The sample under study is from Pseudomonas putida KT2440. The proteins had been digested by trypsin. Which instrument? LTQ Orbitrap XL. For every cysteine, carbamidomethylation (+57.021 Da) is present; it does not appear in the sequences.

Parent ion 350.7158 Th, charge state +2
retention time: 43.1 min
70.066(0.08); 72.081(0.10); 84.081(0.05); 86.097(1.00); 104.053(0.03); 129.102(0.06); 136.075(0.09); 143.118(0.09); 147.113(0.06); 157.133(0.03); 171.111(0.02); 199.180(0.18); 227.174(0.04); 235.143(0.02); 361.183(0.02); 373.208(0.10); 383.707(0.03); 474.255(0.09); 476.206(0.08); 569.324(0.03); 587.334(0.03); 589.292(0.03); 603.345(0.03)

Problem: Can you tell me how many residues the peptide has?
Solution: The peptide has 7 residues.

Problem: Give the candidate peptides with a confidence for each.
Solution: LLVAGDL (prob. 85%); else LIVAGDL (prob. 5%)
Mass alone cannot separate the I and L versions.

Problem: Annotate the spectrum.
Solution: 72.081 is immonium V, 86.097 is immonium L/I, 143.118 is internal VA-CO, 171.111 is internal VA, 199.180 is a2+, 227.174 is b2+, 474.255 is y5+, 569.324 is b6+, 587.334 is y6+

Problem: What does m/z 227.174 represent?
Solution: The identity of the m/z 227.174 peak is b2+: the first 2 residues (LL), charge 1+.

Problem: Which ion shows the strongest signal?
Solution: Peak at m/z 86.097, assigned immonium L/I: the immonium ion of leucine or isoleucine.